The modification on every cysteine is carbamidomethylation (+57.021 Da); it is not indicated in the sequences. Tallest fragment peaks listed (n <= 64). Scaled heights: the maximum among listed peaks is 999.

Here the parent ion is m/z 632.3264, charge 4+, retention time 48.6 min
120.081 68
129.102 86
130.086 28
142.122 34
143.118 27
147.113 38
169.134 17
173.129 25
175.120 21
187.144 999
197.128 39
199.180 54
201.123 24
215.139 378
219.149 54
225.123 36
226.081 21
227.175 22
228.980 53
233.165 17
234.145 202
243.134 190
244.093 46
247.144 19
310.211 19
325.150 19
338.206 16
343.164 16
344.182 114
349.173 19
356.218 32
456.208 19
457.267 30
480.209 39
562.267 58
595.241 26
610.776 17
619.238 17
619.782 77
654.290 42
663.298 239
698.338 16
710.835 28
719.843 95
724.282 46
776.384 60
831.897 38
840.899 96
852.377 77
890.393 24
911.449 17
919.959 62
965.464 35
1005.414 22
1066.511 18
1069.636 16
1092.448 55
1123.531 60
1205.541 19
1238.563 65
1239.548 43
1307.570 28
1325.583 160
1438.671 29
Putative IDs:
#1 ENVVFVSGSDEHGTPIEIEAIKR 60%
Observed mass: 2525.276 Da
Ion assignments: 120.081 [F immonium] | 175.120 [y1+] | 226.081 [b2-H2O+] | 244.093 [b2+] | 325.150 [b3-H2O+] | 343.164 [b3+] | 911.449 [y17-NH3++] | 919.959 [y17++]

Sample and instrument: Conditions of this sample: organism: Metallosphaera javensis; material: whole cells; treatment: none (host monoculture). Enzyme: trypsin. Instrument: Orbitrap Exploris 480 (fragmentation by HCD).